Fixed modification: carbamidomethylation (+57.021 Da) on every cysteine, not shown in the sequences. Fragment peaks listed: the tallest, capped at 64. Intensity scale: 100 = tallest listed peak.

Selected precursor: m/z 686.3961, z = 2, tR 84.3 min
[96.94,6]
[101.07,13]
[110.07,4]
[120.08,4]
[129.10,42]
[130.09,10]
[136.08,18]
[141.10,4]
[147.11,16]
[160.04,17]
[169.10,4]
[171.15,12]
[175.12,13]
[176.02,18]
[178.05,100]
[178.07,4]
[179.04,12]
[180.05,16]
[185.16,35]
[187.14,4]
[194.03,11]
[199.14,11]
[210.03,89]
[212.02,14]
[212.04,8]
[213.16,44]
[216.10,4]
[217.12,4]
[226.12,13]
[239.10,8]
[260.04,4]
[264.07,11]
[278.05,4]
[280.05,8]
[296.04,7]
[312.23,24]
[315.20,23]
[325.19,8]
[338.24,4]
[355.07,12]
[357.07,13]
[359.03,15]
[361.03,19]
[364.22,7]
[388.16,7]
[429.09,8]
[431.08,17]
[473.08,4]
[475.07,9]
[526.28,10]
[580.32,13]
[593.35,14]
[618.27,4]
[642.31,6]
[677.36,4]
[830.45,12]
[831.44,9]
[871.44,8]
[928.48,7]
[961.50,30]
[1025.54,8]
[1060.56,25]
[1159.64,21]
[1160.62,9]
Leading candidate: LVVVMCNLKPAK (almost certain)
Mods: only the fixed ones | Explained intensity: 32% | Measured neutral mass: 1370.778 Da | Order taken from the database: L1-V2, C6-K9, P10-A11
Peak labels:
- 213.16: b2
- 129.10: y1-18
- 185.16: a2
- 961.50: y8
- 1060.56: y9
- 312.23: b3
- 315.20: y3
- 1159.64: y10
- 147.11: y1
- 580.32: y10^2
- 830.45: y7
- 130.09: y1-17
- 388.16: int CNL

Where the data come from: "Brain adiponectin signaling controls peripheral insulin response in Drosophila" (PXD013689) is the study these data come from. The sample under study is from Drosophila melanogaster. Co-immunoprecipitation mass spectrometry was used to find endogenous interactors of the Drosophila adiponectin receptor (AdipoR). Myc-tagged AdipoR was pulled down with anti-Myc beads from larvae that express it ubiquitously. Wild-type larvae and larvae expressing an unrelated Myc-tagged seven-pass membrane protein (Smo-myc) served as negative controls, and co-expression with human adiponectin served as a positive control, each in triplicate. The sample: material: whole larvae lysate; extract: anti-Myc immunoprecipitation. Digestion was done with trypsin. MS instrument: Q Exactive.